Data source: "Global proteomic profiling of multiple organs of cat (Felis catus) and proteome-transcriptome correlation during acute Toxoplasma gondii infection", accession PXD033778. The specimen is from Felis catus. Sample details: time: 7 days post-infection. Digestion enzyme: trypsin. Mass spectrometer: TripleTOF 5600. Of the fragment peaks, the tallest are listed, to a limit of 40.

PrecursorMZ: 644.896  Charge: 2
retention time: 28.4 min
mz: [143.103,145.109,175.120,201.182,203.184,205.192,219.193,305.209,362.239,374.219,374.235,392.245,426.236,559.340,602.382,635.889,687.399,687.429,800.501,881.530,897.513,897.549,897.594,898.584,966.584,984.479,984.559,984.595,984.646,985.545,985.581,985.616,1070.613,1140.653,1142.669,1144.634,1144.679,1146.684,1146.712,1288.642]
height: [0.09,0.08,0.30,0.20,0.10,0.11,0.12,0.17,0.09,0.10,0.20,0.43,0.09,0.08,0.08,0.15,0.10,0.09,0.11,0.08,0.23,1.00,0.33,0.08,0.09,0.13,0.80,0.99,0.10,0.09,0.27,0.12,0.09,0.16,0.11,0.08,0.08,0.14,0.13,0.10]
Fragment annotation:
y1 +R 175.120
y7 800.501
y8 +P 897.549
b1 +[iTRAQ8plex]-S 392.245
b3 +PL 602.382
precursor-H2O^2 635.889
PLQS internal 426.236
Top hit: [iTRAQ8plex]-SPLQSVVVR
Reliability: 0.95
Other possibilities: none close
Molecular formula: C50[13C]7H101N16[15N]O16
Matched intensity: 27%
Backbone bonds with an ion: 4 of 8
Taxon: Felis catus
Neutral mass: 1287.777 Da